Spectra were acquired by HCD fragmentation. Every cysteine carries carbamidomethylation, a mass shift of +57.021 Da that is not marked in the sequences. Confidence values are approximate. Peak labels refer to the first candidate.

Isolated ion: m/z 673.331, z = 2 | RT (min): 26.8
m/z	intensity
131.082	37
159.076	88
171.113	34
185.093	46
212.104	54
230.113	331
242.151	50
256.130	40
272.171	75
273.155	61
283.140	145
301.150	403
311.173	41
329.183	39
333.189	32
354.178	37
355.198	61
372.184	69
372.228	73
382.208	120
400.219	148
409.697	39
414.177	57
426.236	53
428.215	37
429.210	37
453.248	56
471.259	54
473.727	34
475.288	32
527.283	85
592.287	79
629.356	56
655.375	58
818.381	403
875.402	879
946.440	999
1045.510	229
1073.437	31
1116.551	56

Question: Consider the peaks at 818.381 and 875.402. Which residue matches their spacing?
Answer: Measured gap 57.021 versus residue mass 57.021: a match to glycine (G).

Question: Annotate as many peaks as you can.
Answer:
* 333.189 = y3
* 592.287 = y5
* 818.381 = y7
* 409.697 = y7²⁺
* 875.402 = y8
* 946.440 = y9
* 473.727 = y9²⁺
* 1045.510 = y10
* 1116.551 = y11
* 159.076 = b2
* 230.113 = b3
* 301.150 = b4
* 400.219 = b5
* 471.259 = b6
* 212.104 = b3-H2O
* 283.140 = b4-H2O
* 382.208 = b5-H2O
* 453.248 = b6-H2O
* 131.082 = a2
* 273.155 = a4
* 171.113 = internal AV
* 242.151 = internal AAV

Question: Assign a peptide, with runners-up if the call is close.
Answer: SAAAVAGPEMQTGR, 0.99

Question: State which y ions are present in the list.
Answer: y3, y5, y7, y8, y9, y10 and y11.

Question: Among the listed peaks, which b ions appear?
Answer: b2, b3, b4, b5 and b6.